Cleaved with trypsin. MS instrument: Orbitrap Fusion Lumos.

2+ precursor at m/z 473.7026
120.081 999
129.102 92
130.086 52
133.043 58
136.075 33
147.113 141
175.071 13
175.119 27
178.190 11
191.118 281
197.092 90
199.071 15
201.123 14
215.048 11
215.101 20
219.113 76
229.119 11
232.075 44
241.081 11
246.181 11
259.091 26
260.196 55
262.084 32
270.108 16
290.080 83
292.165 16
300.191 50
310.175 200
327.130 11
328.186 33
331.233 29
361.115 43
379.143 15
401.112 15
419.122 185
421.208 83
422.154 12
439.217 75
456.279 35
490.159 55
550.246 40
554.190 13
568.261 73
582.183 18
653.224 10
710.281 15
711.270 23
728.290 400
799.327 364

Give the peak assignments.
147.113	y1
310.175	y2
439.217	y3
568.261	y4
728.290	y5
799.327	y6
219.113	b2
379.143	b3
129.102	y1-H2O
130.086	y1-NH3
292.165	y2-H2O
421.208	y3-H2O
550.246	y4-H2O
710.281	y5-H2O
711.270	y5-NH3
191.118	a2
232.075	AC[+57.0215] internal
241.081	EE-H2O internal
259.091	EE internal
262.084	C[+57.0215]E-CO internal
290.080	C[+57.0215]E internal
361.115	AC[+57.0215]E internal
401.112	C[+57.0215]EE-H2O internal
419.122	C[+57.0215]EE internal
422.154	EEY internal
490.159	AC[+57.0215]EE internal
582.183	C[+57.0215]EEY internal
120.081	immonium F
133.043	immonium C(cam)
136.075	immonium Y

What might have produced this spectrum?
{"FAC[+57.0215]EEYK": "very strong, 99%"}

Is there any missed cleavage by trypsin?
No site was missed.

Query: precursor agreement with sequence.
The calculated m/z is 473.7024, so the error is +0.5 ppm.